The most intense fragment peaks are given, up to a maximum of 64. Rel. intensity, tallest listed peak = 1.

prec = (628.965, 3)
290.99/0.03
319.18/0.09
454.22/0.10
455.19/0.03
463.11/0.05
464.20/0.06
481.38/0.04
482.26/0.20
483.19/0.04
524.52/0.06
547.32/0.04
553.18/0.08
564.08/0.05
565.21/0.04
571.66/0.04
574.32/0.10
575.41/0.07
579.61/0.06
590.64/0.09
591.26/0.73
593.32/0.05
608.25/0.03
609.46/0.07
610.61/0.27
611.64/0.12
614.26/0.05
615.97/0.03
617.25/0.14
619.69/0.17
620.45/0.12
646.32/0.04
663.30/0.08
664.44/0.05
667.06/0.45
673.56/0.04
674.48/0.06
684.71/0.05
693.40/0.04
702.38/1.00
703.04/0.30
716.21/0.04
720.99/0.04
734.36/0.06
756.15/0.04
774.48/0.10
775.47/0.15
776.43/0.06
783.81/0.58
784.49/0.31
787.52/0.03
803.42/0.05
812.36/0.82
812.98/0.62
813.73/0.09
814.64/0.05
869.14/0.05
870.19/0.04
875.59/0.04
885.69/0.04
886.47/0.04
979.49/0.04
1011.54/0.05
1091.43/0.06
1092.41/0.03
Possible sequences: {"GGFGYAN[Deamidated]AVTADTDHIFK": "very likely"}
Calculated monoisotopic mass: 1883.8690 Da; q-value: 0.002
Marked peaks: b4 at 319.18 | a5 at 454.22 | b5-H2O at 464.20 | b5 at 482.26 | b5 isotope at 483.19 | y9++ at 524.52 | b6 at 553.18 | y16+++ at 591.26 | y11++ at 609.46 | y12++ at 667.06 | y13++ at 702.38 | y14++ at 783.81 | y15++ at 812.36 | y7 at 875.59

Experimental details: Species listed for the study: Bathymodiolus thermophilus and Bathymodiolus azoricus. Digestion protease: trypsin. Low-resolution MS/MS; allow 0.5 m/z on fragment masses.